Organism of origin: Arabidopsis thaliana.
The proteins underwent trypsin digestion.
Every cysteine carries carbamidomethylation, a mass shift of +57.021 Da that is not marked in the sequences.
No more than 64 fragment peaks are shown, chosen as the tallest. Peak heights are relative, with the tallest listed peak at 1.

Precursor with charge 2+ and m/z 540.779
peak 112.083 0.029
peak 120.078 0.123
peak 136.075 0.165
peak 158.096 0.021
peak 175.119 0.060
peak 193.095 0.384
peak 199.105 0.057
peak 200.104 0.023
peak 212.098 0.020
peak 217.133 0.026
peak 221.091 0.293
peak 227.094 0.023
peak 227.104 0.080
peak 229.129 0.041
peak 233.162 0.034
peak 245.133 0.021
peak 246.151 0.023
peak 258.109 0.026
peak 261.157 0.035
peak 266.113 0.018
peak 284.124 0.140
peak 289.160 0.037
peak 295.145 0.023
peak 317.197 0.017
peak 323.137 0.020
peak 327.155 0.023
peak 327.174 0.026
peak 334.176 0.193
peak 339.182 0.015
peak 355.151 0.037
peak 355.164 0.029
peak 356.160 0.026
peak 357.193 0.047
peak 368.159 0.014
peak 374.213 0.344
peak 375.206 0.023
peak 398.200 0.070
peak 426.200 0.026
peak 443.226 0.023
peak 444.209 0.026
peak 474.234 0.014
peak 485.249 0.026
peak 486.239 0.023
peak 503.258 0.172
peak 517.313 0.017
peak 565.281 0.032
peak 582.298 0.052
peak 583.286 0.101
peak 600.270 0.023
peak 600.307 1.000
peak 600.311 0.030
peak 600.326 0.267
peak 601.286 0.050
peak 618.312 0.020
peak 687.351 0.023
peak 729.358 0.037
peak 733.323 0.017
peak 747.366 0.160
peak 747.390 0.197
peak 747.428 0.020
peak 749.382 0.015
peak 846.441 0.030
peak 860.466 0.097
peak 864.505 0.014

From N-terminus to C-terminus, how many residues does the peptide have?
Number of residues: 10.

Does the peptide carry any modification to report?
No.

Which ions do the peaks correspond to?
- a2+, 193.095
- y4+, 374.213
- b2+, 221.091
- y7+, 747.390
- b3+, 334.176
- y5+, 503.258
- imm. Y, 136.075
- internal PEG, 284.124
- y6-NH3+, 583.286
- y8+, 860.466
- internal PE, 227.104
- y1+, 175.119
- y6-H2O+, 582.298
- y4-NH3+, 357.193
- y2-NH3+, 229.129
- y7-H2O+, 729.358
- y6+, 600.311
- internal PEGA, 355.164
- internal PEGAA, 426.200
- internal EGA, 258.109
- y5-H2O+, 485.249
- internal GAA, 200.104
- y5-NH3+, 486.239
- internal PEG-H2O, 266.113
- y3+, 317.197

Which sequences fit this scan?
GYLFPEGAAR
Match probability: 0.99

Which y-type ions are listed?
y1, y3, y4, y5, y6, y7 and y8.

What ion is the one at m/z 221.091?
The peak at m/z 221.091 comes from b2+, that is, the first 2 residues (GY), charge 1+.

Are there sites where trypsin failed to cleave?
None present.

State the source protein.
Monodehydroascorbate reductase 1, peroxisomal (MDAR1, Q9LFA3), residues 53 to 62; the same sequence is also encoded elsewhere (other genes: 1).